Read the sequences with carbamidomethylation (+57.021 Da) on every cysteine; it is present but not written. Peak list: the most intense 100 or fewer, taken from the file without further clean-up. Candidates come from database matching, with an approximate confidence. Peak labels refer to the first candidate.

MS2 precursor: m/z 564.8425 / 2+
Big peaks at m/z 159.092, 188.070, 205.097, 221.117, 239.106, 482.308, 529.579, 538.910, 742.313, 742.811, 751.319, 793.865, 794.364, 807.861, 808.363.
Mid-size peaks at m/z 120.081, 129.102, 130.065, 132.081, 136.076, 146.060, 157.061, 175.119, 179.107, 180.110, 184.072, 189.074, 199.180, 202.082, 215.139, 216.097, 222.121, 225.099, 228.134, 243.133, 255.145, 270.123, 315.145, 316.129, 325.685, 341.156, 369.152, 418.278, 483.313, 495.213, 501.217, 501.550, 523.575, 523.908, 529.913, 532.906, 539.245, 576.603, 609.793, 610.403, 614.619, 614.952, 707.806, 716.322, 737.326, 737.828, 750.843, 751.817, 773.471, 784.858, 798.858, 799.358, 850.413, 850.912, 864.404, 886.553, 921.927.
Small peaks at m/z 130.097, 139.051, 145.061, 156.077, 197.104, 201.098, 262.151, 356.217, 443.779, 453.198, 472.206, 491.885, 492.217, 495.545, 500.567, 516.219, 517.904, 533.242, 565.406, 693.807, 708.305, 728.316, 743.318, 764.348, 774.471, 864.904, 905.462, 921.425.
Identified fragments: 175.119 -> y1; 482.308 -> y4; 610.403 -> y5; 773.471 -> y6; 886.553 -> y7; 443.779 -> y7++; 243.133 -> b2; 356.217 -> b3; 255.145 -> y2-NH3; 215.139 -> a2; 136.076 -> Imm-Y; 483.313 -> y4 isotope; 774.471 -> y6 isotope
Peptide: LELYKPLPR
Probability: 70%
Alternatives: something unlisted (30%)

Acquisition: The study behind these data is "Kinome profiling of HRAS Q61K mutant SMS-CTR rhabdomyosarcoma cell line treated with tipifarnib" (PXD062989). Organism(s): Homo sapiens. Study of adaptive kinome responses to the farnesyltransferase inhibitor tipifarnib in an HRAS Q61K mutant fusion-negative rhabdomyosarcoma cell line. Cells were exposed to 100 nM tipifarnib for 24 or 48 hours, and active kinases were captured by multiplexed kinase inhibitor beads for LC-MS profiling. Sample conditions: strain: SMS-CTR; material: rhabdomyosarcoma cell line; genotype: HRAS Q61K mutant; extract: multiplexed kinase inhibitor bead enrichment. Digest: trypsin. Fragmentation by HCD; spectra measured on Q Exactive HF.